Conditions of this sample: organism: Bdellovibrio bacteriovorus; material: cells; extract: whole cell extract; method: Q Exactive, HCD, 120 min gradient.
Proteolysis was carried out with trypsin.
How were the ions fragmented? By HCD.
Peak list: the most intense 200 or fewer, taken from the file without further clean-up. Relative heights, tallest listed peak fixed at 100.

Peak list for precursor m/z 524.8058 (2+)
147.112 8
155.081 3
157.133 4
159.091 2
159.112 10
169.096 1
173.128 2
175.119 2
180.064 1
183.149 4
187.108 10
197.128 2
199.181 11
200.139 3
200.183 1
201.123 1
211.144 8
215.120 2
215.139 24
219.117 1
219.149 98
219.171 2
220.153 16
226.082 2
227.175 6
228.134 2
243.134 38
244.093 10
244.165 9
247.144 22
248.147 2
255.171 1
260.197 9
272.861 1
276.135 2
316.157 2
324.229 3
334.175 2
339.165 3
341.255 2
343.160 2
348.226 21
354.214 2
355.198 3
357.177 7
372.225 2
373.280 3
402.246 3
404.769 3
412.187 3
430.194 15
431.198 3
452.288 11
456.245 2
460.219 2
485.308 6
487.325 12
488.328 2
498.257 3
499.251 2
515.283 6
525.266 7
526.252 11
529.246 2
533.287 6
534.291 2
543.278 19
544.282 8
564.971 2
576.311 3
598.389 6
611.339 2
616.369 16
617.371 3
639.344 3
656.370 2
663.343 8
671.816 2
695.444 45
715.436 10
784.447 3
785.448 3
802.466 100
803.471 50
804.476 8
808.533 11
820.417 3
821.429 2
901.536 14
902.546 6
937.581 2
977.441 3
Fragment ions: [(147.11, "y1 +K"), (260.20, "y2 +L"), (373.28, "y3 +L"), (487.33, "y4 +N"), (244.17, "y4^2"), (616.37, "y5 +E"), (715.44, "y6 +V"), (802.47, "y7 +S"), (901.54, "y8 +V"), (247.14, "b2 +FV"), (334.18, "b3 +S"), (784.45, "y7-H2O"), (785.45, "y7-NH3"), (219.15, "a2"), (159.11, "int(VS-CO)"), (169.10, "int(VS-H2O)"), (187.11, "int(VS)"), (199.18, "int(LL-CO)"), (200.14, "int(NL-CO)"), (226.08, "int(EN-H2O)"), (227.18, "int(LL)"), (228.13, "int(NL)"), (244.09, "int(EN)"), (339.17, "int(ENL-H2O)"), (343.16, "int(VEN)"), (357.18, "int(ENL)"), (430.19, "int(SVEN)"), (456.25, "int(VENL)"), (200.18, "int(LL-CO) 13C"), (220.15, "a2 13C"), (248.15, "b2 13C"), (431.20, "int(SVEN) 13C"), (488.33, "y4 13C"), (617.37, "y5 13C"), (803.47, "y7 13C"), (804.48, "y7 13C2"), (902.55, "y8 13C")]
Peptide matches:
1) FVSVENLLK [99%]
Matched intensity: 60%; Bond coverage: 8 of 8; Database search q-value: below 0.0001; Protein: TonB-dependent receptor (B9G79_11005, A0A1Z3N9C9); Residues: 333-341; Species: Bdellovibrio bacteriovorus; Precursor neutral mass: 1047.597 Da; Residues the ladder does not order: none